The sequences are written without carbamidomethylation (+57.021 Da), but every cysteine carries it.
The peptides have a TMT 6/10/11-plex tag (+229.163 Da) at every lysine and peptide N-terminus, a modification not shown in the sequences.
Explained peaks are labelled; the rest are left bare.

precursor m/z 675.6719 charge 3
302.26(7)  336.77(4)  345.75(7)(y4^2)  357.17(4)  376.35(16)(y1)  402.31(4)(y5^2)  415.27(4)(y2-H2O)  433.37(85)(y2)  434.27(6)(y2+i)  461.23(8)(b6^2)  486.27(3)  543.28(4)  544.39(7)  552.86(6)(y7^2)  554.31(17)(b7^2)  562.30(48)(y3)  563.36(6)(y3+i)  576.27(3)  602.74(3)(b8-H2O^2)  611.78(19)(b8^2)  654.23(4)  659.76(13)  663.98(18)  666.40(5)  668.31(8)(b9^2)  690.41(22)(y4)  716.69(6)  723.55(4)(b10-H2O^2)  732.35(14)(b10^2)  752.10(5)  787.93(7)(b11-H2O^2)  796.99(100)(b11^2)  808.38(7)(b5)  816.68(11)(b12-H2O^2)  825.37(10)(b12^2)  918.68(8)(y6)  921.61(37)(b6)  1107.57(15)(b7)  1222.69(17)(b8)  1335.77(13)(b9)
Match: DTSCN(deam)LWDLQEGK
Estimated confidence: probable
Elemental formula: C81[13C]8H139N19[15N]2O30S | Calculated mass: 2023.9927 Da | Mass error: +0.6 ppm | Source protein: Guanine nucleotide-binding protein (PAPYR_234, A0ABQ8UVT2) | Location: 217-229 | Taxon: Paratrimastix pyriformis | Measured neutral mass: 2023.994 Da | Residues whose order the peaks leave open: D1-N5

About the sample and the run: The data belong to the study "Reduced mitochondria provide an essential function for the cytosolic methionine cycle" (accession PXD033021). The origin of the sample is Paratrimastix pyriformis. Sample conditions: material: cells; tmt channels: differential centrifugation subcellular fractions (LOPIT). For digestion, trypsin was used. Acquisition: CID on Orbitrap Fusion. Fragments were measured at unit resolution, so match them within 0.5 m/z.